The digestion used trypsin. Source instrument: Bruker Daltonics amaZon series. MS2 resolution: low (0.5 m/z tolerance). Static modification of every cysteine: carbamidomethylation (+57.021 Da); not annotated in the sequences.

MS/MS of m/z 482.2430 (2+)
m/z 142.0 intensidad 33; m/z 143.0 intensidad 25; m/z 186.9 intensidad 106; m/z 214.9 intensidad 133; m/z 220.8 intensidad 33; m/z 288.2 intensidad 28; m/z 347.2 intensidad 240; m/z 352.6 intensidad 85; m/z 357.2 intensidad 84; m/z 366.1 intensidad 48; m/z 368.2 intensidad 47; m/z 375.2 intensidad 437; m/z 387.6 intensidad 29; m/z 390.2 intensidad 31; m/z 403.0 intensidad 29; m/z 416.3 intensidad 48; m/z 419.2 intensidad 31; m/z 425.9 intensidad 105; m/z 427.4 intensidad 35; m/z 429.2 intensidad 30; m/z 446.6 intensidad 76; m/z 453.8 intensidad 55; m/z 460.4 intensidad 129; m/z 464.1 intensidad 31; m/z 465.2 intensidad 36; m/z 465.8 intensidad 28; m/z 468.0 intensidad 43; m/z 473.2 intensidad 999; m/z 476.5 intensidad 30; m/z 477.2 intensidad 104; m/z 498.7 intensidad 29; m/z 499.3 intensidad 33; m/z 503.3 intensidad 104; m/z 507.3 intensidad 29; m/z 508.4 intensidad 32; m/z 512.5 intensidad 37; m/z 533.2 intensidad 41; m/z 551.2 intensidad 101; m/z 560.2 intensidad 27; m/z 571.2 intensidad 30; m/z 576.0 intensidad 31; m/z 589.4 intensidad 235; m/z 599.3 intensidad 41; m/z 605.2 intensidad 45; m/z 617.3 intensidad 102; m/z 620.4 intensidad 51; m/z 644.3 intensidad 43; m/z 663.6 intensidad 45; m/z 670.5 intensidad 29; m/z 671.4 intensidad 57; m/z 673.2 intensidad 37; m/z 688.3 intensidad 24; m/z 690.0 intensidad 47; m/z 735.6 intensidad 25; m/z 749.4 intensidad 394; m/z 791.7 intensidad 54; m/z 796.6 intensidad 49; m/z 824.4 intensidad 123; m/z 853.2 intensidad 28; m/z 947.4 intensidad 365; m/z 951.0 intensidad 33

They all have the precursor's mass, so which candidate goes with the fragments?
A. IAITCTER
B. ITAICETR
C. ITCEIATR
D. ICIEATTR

The answer is ITCEIATR, option C.

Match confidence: secure
Ion assignments:
ion	m/z
y4	460.4
y5	589.4
y6	749.4
y7^2+	425.9
b3	375.2
b5	617.3
b6	688.3
b3-H2O	357.2
b5-H2O	599.3
y3 or a3	347.2
precursor-H2O^2+	473.2